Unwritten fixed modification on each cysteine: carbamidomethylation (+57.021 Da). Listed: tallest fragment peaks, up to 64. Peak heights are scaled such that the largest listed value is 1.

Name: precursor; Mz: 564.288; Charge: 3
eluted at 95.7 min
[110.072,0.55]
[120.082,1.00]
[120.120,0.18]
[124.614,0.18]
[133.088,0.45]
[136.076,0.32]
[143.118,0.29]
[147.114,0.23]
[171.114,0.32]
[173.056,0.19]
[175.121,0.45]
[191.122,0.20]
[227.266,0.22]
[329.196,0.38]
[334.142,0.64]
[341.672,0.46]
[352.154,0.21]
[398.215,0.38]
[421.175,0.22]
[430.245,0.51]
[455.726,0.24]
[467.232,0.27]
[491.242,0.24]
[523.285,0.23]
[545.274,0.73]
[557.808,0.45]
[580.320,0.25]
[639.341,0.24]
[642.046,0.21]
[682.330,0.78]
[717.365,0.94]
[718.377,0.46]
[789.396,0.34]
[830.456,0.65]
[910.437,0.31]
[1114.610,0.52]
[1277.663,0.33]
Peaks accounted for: y1 +R at 175.12; y3 +YE at 467.23; y4 +L at 580.32; y6 +LH at 830.46; y9 +GNI at 1114.61; y9(2+) at 557.81; y10 +Y at 1277.66; y10(2+) at 639.34; y13(2+) +GDQ at 789.40; b2 +LG at 171.11; a2 at 143.12; internal-GD at 173.06; imm H at 110.07; imm Y at 136.08
Possible sequences:
- LGDQYGNILHLYER 0.90
PTMs: none | Cleavages seen: 8 of 13 | Protein match: Pyruvate carboxylase, mitochondrial (PC, P11498)

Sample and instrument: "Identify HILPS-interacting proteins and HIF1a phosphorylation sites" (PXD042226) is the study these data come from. The sample under study is from Homo sapiens. Sample details: material: RNA pull-down eluate; treatment: bait: biotinylated antisense HILPS RNA (control). Proteolysis: trypsin. Note that the data were acquired on Q Exactive with HCD fragmentation.